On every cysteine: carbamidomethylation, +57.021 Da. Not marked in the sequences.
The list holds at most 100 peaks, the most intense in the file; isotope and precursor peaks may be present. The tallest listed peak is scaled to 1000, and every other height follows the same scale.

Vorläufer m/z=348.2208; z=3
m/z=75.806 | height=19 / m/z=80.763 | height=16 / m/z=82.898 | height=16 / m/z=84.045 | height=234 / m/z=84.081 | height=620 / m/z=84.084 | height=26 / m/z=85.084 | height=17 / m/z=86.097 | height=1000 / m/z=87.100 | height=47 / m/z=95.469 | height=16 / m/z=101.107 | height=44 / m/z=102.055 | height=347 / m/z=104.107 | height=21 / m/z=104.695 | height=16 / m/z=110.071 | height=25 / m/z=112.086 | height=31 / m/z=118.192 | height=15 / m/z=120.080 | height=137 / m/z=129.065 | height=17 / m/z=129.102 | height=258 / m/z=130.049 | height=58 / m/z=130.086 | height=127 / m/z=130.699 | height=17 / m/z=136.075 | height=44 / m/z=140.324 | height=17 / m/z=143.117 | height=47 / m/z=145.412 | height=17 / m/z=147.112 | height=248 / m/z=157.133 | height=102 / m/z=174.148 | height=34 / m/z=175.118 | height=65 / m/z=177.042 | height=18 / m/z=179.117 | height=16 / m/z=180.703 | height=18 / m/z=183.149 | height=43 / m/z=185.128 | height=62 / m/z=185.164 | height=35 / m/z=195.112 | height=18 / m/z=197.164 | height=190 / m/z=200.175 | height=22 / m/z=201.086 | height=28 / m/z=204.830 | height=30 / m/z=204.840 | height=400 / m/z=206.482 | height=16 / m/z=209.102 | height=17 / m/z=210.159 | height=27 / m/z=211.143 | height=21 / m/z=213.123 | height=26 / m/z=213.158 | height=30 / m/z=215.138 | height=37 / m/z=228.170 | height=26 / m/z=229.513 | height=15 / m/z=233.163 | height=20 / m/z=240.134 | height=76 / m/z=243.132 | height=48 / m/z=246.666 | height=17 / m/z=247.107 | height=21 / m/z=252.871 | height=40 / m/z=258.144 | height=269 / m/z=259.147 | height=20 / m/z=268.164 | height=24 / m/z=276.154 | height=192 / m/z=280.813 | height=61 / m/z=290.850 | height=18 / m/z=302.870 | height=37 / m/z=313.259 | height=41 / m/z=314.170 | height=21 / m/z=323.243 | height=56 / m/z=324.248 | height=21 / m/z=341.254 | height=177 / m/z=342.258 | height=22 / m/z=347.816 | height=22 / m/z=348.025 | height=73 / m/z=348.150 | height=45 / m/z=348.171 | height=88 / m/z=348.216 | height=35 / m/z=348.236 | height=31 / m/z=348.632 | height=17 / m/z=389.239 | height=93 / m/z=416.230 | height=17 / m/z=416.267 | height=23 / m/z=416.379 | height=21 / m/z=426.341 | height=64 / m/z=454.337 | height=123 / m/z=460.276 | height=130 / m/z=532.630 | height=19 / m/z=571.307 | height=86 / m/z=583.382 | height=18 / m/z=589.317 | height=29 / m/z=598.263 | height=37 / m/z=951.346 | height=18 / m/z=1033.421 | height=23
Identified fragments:
147.112: y1 +K
276.154: y2 +E
389.239: y3 +I
460.276: y4 +A
589.317: y5 +E
228.170: b2 +KV
341.254: b3 +L
454.337: b4 +L
583.382: b5 +E
129.102: y1-H2O
130.086: y1-NH3
258.144: y2-H2O
571.307: y5-H2O
210.159: b2-H2O
211.143: b2-NH3
323.243: b3-H2O
101.107: a1
200.175: a2
313.259: a3
426.341: a4
157.133: int. AI-CO
185.128: int. AI
185.164: int. VL-CO
201.086: int. EA
213.158: int. VL
215.138: int. LE-CO
243.132: int. LE
314.170: int. LEA
84.045: immonium E-H2O
84.081: immonium K-NH3
86.097: immonium L/I
102.055: immonium E
85.084: immonium K-NH3 13C
87.100: immonium L/I 13C
259.147: y2-H2O 13C
324.248: b3-H2O 13C
342.258: b3 13C
Assignment: KVLLEAIEK [0.99]
Modified residues: none; Elemental formula: C48H87N11O14; Mass error: -2.7 ppm; Explained intensity: 68%; Protein match: Pre-mRNA-processing factor 39 (Prpf39, Q8K2Z2); Residues: 512-520; Species: Mus musculus; Order not fixed by the main ion series: K1-V2

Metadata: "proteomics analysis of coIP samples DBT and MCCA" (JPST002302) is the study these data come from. The sample material stems from Mus musculus. The sample was digested using trypsin. Note that the data were acquired on Q Exactive with HCD fragmentation.